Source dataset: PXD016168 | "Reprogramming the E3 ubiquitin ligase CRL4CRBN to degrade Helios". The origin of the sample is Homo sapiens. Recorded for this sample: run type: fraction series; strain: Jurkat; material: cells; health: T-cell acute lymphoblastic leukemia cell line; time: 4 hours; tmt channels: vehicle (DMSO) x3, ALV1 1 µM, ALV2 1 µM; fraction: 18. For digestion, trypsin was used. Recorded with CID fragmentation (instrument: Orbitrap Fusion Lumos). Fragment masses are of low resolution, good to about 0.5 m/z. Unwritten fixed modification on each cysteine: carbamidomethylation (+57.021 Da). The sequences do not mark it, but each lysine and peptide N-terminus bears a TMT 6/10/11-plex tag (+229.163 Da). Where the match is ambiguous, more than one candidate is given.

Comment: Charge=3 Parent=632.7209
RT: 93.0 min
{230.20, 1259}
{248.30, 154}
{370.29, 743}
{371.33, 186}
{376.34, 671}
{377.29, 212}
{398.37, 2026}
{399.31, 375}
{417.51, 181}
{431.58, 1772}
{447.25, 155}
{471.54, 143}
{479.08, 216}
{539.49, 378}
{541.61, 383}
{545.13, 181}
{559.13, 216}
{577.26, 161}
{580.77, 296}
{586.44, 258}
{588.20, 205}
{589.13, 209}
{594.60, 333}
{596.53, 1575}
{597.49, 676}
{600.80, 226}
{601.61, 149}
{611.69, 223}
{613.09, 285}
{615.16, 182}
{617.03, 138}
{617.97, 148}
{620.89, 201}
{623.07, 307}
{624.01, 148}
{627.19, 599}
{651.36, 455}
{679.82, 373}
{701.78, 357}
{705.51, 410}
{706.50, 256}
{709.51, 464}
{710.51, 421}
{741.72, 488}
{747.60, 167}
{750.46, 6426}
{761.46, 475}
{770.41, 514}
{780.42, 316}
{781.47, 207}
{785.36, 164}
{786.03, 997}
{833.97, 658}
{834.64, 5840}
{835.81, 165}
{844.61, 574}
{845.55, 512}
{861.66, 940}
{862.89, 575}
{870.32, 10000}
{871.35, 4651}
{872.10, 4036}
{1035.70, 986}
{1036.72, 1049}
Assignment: PAPPLRPSAALGYK
Probability correct: 99%
Mods: only the fixed ones; Chemical formula: C83[13C]8H148N20[15N]2O21; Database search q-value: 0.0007; Protein match: Rho guanine nucleotide exchange factor 6 (ARHGEF6, Q15052); Protein positions: 596-609; Organism: Homo sapiens; Measured neutral mass: 1895.141 Da
Ions assigned: 370.29: a2, 376.34: y1, 377.29: y1 13C, 398.37: b2, 399.31: b2 13C, 431.58: b6++, 539.49: y2, 559.13: b9++, 594.60: b10++, 596.53: y3 or y9++, 705.51: b5, 709.51: y4, 834.64: y6-NH3, 835.81: y6-NH3 13C, 844.61: b6-NH3, 861.66: b6, 1035.70: y8